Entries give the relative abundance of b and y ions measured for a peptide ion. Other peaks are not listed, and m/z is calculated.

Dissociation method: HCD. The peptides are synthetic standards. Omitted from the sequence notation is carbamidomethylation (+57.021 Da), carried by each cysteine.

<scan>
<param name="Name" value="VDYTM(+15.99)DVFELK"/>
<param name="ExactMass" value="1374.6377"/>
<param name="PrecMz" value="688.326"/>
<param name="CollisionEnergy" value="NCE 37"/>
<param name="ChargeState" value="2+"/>
<MZ>147.1128 215.1026 260.1969 378.1660 389.2395 449.2230 479.2137 499.7468 536.3079 626.2490 635.3763 741.2760 750.4033 897.4387 998.4863 1161.5497 1276.5765</MZ>
<I>6299 8799 10000 1000 3401 500 600 1000 8799 700 4600 600 5601 3301 3101 700 700</I>
<annotation>"y1+" "b2+" "y2+" "b3+" "y3+" "y7++" "b4+" "y8++" "y4+" "b5+" "y5+" "b6+" "y6+" "y7+" "y8+" "y9+" "y10+"</annotation>
</scan>

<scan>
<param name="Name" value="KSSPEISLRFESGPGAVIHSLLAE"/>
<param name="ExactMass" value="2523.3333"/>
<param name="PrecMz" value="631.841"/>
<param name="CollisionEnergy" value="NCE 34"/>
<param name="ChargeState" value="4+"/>
<MZ>148.0604 216.1343 219.0975 303.1663 332.1816 529.2617 548.6178 628.3389 637.8406 642.3457 665.0215 666.0336 669.3566 681.3566 694.0322 709.8674 731.7269 769.4216 782.4407 786.9045 793.1006 822.4230 871.9572 928.4993</MZ>
<I>10000 400 4700 400 200 200 100 100 300 100 3301 600 200 200 7300 1200 2400 2000 200 700 500 1100 1500 2000</I>
<annotation>"y1+" "b2+" "y2+" "b3+" "y3+" "b5+" "b16+++" "y18+++" "b11++" "b6+" "b19+++" "y19+++" "y6+" "b12++" "b20+++" "b13++" "b21+++" "b22+++" "y7+" "b15++" "b23+++" "b16++" "b17++" "b18++"</annotation>
</scan>

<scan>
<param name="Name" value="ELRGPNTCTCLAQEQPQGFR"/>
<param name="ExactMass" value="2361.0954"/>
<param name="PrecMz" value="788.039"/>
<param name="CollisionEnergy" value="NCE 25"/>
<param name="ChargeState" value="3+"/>
<MZ>175.1190 302.6637 322.1874 366.6930 379.2088 399.2350 464.7189 495.2436 507.2674 530.7621 587.3042 595.2581 604.3202 651.8001 667.3522 687.3187 732.3787 751.3480 768.3999 797.8587 815.8693 861.4213 879.8985 928.4305 989.4799 992.4542 1020.9649 1029.4781 1060.5171 1173.6011 1189.5089 1302.5929 1333.6317 1373.6300 1501.6886 1630.7312 1758.7898</MZ>
<I>800 2100 300 300 1899 700 300 1300 500 700 400 1899 10000 2300 400 2800 3899 1801 800 200 2500 5200 1801 900 5298 200 200 900 4900 1200 1300 1600 700 1700 500 300 300</I>
<annotation>"y1+" "y5++" "y2+" "y6++" "y3+" "b3+" "b8++" "y8++" "y4+" "y9++" "y10++" "b10++" "y5+" "b11++" "b6+" "b12++" "y6+" "b13++" "b7+" "y13++" "b14++" "y7+" "b15++" "b8+" "y8+" "b17++" "b18++" "b9+" "y9+" "y10+" "b10+" "b11+" "y11+" "b12+" "b13+" "b14+" "b15+"</annotation>
</scan>